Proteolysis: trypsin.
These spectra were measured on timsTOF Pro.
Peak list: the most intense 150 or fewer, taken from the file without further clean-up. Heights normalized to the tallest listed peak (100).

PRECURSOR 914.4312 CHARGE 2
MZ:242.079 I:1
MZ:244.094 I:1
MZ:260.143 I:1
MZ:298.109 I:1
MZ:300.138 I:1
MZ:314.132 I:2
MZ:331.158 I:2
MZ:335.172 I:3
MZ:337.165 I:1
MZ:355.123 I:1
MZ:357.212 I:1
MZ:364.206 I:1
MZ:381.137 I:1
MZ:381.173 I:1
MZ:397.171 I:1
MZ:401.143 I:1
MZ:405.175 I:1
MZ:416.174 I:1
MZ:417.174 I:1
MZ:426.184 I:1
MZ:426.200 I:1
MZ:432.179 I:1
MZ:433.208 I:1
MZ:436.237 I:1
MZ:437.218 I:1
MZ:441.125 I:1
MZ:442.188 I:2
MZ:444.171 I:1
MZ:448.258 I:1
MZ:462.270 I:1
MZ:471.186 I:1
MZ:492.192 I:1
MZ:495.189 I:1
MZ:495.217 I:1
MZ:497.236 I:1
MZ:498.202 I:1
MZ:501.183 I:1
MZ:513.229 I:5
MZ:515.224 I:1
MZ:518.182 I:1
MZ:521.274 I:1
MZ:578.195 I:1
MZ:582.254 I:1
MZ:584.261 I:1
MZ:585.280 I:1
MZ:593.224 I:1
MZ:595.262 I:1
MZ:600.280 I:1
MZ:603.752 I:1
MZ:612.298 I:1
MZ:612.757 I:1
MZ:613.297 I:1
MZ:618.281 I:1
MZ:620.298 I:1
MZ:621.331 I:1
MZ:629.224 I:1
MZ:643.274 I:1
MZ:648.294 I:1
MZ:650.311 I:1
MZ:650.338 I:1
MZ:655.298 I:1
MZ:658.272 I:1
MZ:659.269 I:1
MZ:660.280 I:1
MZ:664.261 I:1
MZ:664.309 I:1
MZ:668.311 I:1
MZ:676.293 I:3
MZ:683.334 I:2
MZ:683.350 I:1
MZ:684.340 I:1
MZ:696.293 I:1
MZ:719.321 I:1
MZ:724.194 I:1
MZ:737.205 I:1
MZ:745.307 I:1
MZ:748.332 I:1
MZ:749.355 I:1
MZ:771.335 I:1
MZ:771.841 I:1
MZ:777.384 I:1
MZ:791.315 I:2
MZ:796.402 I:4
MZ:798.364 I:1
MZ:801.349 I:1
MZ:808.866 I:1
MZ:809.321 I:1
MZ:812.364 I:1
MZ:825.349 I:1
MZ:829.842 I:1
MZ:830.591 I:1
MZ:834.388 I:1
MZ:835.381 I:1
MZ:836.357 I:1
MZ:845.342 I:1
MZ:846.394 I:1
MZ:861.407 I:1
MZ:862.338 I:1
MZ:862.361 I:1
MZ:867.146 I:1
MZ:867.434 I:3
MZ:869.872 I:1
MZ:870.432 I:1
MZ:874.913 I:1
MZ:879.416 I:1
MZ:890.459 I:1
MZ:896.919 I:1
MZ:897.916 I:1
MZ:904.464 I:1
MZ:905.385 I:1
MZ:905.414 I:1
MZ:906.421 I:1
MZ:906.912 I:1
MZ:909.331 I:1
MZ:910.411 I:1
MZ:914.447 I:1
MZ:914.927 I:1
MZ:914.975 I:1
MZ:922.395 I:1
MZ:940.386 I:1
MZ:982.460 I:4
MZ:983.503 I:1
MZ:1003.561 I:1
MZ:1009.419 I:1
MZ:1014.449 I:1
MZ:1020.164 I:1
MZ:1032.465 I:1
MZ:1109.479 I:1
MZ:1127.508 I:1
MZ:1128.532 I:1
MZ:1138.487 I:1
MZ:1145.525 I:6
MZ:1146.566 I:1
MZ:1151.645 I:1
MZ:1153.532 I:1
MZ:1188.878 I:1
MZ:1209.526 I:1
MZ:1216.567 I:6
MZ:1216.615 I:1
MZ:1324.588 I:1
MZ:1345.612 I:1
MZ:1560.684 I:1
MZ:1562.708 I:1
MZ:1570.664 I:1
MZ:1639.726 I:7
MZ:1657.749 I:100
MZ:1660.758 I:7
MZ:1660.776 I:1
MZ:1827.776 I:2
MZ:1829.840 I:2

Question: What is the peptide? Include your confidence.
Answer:
1. AVPTDQAYDAFQSVGMK (99%)

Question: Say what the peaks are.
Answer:
mz,ion
335.172,y3
521.274,y5
796.402,y7
867.434,y8
982.460,y9
1145.525,y10
1216.567,y11
1560.684,y14
1657.749,y15
612.298,b6
683.334,b7
846.394,b8
1032.465,b10
260.143,y2-H2O
1127.508,y10-H2O
600.280,y11-NH3^2+
664.309,y12-NH3^2+
1639.726,y15-H2O
595.262,b6-NH3
1014.449,b10-H2O
905.414,precursor-H2O^2+
244.094,int DQ
314.132,int PTD
416.174,int TDQA
513.229,int PTDQA
676.293,int PTDQAY
613.297,b6 isotope
684.340,b7 isotope

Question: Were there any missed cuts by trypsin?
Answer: There are none.

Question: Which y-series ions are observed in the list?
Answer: y3, y5, y7, y8, y9, y10, y11, y14 and y15.